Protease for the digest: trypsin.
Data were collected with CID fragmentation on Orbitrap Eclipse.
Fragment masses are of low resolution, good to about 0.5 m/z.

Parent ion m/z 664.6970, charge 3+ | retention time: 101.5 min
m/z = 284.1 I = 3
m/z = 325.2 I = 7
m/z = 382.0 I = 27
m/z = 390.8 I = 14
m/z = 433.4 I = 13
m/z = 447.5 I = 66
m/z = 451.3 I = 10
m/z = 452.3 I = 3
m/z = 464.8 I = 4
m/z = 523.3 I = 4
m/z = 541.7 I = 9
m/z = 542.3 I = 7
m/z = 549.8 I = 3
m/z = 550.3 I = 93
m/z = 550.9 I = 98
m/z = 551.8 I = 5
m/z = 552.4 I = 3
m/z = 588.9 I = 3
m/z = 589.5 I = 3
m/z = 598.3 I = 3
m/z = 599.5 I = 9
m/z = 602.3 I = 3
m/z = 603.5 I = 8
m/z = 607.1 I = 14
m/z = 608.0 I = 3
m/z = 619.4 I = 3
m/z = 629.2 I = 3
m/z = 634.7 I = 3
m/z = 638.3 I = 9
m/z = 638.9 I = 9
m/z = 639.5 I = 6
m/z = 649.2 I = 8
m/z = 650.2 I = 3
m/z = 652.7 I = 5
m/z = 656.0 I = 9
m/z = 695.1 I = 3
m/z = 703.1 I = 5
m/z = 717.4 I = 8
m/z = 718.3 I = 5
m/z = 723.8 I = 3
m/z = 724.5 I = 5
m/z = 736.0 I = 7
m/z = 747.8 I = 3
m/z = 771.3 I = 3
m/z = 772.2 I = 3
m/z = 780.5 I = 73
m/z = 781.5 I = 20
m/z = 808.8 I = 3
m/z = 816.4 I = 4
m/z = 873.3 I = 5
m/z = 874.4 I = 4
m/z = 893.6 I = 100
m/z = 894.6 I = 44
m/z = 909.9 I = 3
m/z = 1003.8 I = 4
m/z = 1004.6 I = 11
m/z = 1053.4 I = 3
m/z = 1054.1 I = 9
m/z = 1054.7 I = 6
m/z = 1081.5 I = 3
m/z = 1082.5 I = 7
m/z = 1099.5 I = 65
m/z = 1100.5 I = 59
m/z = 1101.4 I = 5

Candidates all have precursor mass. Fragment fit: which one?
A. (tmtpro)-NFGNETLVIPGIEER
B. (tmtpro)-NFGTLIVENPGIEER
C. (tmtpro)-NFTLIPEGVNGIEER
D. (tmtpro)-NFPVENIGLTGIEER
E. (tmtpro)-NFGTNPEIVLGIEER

It is C, (tmtpro)-NFTLIPEGVNGIEER. Matches (b and y ions) = 2 for A, 4 for B, 10 for C, 5 for D and 5 for E.

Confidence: 99%
Assignments: 390.8: b4 2+; 433.4: y3; 447.5: b5 2+; 550.3: y10 2+; 588.9: b8 2+; 603.5: y5; 607.1: y11 2+; 638.9: b9 2+; 717.4: y6; 780.5: b4 or b12 2+; 816.4: y7; 893.6: b5; 894.6: b5 13C; 1082.5: y10-NH3; 1099.5: y10